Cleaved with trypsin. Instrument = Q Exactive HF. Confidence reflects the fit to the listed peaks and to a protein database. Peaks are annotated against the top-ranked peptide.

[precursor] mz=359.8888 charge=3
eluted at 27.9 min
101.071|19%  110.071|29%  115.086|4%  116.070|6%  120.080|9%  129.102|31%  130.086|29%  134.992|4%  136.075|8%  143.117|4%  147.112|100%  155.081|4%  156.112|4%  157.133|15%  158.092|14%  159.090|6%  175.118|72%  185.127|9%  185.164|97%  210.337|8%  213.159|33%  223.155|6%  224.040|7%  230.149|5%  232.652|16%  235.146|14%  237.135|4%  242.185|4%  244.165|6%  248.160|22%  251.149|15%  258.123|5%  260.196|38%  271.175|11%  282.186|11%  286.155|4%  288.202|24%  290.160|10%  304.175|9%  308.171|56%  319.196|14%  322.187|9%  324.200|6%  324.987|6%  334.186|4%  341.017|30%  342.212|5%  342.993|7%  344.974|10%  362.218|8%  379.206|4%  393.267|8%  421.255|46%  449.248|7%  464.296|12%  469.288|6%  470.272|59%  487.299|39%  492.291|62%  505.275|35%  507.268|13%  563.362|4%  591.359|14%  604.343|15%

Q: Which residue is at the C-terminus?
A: Arginine [R].

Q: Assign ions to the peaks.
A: 175.12 y1, 288.20 y2, 487.30 y4, 308.17 b3, 421.26 b4, 492.29 b5, 591.36 b6, 158.09 y1-NH3, 271.18 y2-NH3, 342.21 y3-NH3, 469.29 y4-H2O, 470.27 y4-NH3, 290.16 b3-H2O, 143.12 a2, 464.30 a5, 563.36 a6, 322.19 HLA internal, 101.07 imm Q, 110.07 imm H

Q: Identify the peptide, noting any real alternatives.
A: AVHLAVQAIR - secure, 99%

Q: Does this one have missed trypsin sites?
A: None were missed.

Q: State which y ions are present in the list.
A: y1, y2 and y4.

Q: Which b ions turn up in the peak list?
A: b3, b4, b5 and b6.

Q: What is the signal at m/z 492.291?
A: The peak at m/z 492.291 is assigned to b5, which represents the first 5 residues (AVHLA), charge 1+.